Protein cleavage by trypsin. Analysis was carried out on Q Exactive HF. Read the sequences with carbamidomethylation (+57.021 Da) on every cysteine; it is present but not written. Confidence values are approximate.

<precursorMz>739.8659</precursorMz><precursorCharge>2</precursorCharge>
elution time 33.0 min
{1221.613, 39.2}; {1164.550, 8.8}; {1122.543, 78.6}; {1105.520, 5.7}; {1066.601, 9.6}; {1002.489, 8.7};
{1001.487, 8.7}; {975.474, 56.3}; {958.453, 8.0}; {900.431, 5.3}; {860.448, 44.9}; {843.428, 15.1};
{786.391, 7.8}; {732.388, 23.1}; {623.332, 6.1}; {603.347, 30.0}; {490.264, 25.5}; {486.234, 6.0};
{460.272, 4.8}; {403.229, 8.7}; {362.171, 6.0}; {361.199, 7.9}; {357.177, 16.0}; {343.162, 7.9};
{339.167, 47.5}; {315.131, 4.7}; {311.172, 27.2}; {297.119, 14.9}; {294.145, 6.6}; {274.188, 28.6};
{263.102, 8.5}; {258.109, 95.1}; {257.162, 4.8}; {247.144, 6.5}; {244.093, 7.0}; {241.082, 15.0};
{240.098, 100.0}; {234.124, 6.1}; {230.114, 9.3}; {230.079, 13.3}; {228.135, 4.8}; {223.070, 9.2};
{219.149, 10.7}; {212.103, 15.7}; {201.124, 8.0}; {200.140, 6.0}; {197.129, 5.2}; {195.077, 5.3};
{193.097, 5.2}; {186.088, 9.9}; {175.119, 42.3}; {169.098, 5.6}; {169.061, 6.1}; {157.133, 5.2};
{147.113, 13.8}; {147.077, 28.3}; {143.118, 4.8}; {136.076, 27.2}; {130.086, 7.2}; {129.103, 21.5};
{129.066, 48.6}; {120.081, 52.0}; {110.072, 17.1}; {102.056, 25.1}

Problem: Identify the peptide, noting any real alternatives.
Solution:
1. EQVFDQELSEVR [99%]

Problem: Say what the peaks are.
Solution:
- 240.10: b2-H2O
- 258.11: b2
- 1122.54: y9
- 975.47: y8
- 120.08: imm F
- 339.17: b3-H2O
- 860.45: y7
- 175.12: y1
- 1221.61: y10
- 603.35: y5
- 274.19: y2
- 490.26: y4
- 102.06: a1
- 732.39: y6
- 357.18: b3
- 843.43: y7-NH3
- 241.08: b2-NH3
- 219.15: int. VF-CO
- 230.11: a2
- 403.23: y3
- 263.10: int. FD
- 958.45: y8-NH3
- 201.12: int. LS
- 244.09: int. DQ
- 247.14: int. VF
- 200.14: int. QV-CO
- 486.23: b4-H2O
- 362.17: int. VFD
- 1105.52: y9-NH3
- 257.16: y2-NH3
- 228.14: int. QV

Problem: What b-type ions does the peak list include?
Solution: b2 and b3.

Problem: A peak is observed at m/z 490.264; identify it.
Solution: m/z 490.264, ion y4, the last 4 residues (SEVR), charge 1+.